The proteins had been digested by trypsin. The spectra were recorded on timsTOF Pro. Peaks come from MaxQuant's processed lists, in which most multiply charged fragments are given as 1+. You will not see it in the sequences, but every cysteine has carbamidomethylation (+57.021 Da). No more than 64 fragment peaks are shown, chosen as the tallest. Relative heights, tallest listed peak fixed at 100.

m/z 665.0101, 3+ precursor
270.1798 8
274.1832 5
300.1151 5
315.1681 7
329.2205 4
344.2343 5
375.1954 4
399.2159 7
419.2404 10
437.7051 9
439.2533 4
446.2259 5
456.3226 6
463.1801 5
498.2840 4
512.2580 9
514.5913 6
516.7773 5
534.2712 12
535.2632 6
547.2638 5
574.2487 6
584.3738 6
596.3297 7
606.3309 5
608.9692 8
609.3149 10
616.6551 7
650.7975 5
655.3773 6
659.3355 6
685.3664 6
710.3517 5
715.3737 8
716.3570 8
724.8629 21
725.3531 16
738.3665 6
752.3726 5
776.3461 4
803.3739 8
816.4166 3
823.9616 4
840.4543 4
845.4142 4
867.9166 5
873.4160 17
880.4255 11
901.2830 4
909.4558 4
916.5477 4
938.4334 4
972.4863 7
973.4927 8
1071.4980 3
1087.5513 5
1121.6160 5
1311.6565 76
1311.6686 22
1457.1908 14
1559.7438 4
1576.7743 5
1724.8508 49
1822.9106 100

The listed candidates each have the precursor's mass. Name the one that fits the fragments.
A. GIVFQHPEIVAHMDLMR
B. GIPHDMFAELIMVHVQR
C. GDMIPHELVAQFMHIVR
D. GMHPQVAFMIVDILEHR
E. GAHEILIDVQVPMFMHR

Answer A: GIVFQHPEIVAHMDLMR. Matched b and y ion counts: 10 for A, 1 for B, 2 for C, 0 for D and 0 for E.

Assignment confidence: very strong
Marked peaks: {"y15": 1822.9106, "y11": 1311.6565, "y12²⁺": 724.8629, "y7": 873.4160, "y4": 534.2712, "y3": 419.2404, "b3": 270.1798, "y8 13C": 973.4927, "b11²⁺": 596.3297, "y8": 972.4863, "parent-NH3³⁺": 659.3355, "b8-NH3²⁺": 446.2259, "y13": 1576.7743, "int(PEIV)": 439.2533, "y13-NH3": 1559.7438}